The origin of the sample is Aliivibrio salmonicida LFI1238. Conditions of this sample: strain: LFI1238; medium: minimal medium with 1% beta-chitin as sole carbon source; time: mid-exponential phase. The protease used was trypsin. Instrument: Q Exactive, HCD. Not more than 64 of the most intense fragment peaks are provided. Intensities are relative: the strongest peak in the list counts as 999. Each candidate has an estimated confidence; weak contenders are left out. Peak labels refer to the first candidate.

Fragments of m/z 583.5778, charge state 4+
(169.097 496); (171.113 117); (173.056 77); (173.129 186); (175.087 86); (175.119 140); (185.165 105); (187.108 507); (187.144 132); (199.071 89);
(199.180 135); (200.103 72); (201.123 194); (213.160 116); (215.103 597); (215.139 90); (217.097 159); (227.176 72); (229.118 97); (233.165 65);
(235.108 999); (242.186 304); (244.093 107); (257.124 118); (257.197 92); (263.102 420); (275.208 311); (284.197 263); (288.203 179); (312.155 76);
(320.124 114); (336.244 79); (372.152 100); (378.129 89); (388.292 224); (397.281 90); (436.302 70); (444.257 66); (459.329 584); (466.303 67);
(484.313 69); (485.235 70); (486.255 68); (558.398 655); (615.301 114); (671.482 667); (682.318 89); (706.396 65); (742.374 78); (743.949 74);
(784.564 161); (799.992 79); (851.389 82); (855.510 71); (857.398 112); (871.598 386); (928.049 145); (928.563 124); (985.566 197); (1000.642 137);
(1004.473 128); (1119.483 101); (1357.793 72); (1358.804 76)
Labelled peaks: [(235.11, "internal-DF-CO"), (671.48, "y6"), (558.40, "y5"), (215.10, "b2"), (459.33, "y4"), (187.11, "a2"), (263.10, "internal-DF"), (871.60, "y8"), (275.21, "y2"), (242.19, "internal-LK"), (284.20, "internal-LVA"), (388.29, "y3"), (985.57, "y18^2"), (201.12, "internal-SL"), (173.13, "internal-SL-CO"), (784.56, "y7"), (928.05, "y17^2"), (1000.64, "y9"), (199.18, "internal-LL-CO"), (257.12, "internal-GAQ"), (171.11, "internal-VA"), (213.16, "internal-LV"), (320.12, "internal-FDG"), (244.09, "internal-DGA"), (185.17, "internal-LV-CO"), (372.15, "internal-DGAQ"), (229.12, "internal-N(+0.98)L"), (257.20, "y2-H2O"), (397.28, "internal-LLVA"), (378.13, "internal-DFD"), (336.24, "y6^2"), (799.99, "y14^2"), (173.06, "internal-DG"), (1358.80, "y12 iso1"), (227.18, "internal-LL"), (1357.79, "y12"), (200.10, "internal-AQ"), (855.51, "y15-NH3^2"), (436.30, "y8^2"), (486.26, "internal-LKEN(+0.98)"), (706.40, "y19^3")]
Plausible peptides:
  VDFDGAQLKEN(+0.98)LESLLVALKK	probable, 90%
Mods: deamidation on N11; Elemental formula: C105H175N25O34; Precursor error: +3.8 ppm; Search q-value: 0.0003; Taxon: Aliivibrio salmonicida; Observed mass: 2330.282 Da